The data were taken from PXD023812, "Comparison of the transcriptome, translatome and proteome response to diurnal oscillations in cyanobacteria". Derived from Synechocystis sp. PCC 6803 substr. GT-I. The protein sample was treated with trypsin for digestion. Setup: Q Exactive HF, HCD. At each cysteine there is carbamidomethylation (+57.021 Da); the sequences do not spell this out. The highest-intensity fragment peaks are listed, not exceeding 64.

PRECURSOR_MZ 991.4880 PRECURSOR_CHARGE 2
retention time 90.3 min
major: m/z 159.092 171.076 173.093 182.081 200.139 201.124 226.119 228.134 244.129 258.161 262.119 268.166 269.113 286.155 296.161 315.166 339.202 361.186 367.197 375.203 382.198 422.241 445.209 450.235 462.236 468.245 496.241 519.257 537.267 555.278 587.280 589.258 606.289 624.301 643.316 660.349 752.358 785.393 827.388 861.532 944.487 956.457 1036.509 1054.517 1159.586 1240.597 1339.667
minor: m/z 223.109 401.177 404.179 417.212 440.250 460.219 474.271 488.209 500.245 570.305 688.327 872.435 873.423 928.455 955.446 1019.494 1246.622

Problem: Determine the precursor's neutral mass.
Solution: Using (m/z − 1.00728) × 2, the mass is 1980.961 Da.

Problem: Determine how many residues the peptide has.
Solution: Residues: 18.

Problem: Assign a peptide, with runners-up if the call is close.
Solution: (pyro)-QLAATSSQGQVWVFNLSY (0.99)

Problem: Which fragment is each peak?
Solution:
* 182.08 = y1
* 269.11 = y2
* 382.20 = y3
* 496.24 = y4
* 928.46 = y7
* 296.16 = b3
* 367.20 = b4
* 468.25 = b5
* 555.28 = b6
* 827.39 = b9
* 955.45 = b10
* 1054.52 = b11
* 1240.60 = b12
* 1339.67 = b13
* 450.24 = b5-H2O
* 537.27 = b6-H2O
* 624.30 = b7-H2O
* 752.36 = b8-H2O
* 1036.51 = b11-H2O
* 268.17 = a3
* 339.20 = a4
* 440.25 = a5
* 173.09 = AT internal
* 200.14 = QV-CO internal
* 201.12 = LS internal
* 226.12 = AAT-H2O internal
* 228.13 = QV internal
* 244.13 = AAT internal
* 258.16 = VW-CO internal
* 262.12 = FN internal
* 286.16 = VW internal
* 315.17 = NLS internal
* 361.19 = VFN internal
* 375.20 = FNL internal
* 401.18 = SQGQ internal
* 404.18 = TSSQ internal
* 462.24 = FNLS internal
* 474.27 = VFNL internal
* 159.09 = imm(W)

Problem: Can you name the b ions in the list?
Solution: b3, b4, b5, b6, b9, b10, b11, b12 and b13.

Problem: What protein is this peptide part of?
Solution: WD repeat-containing protein slr1409 (slr1409, P73594), residues 309 to 326.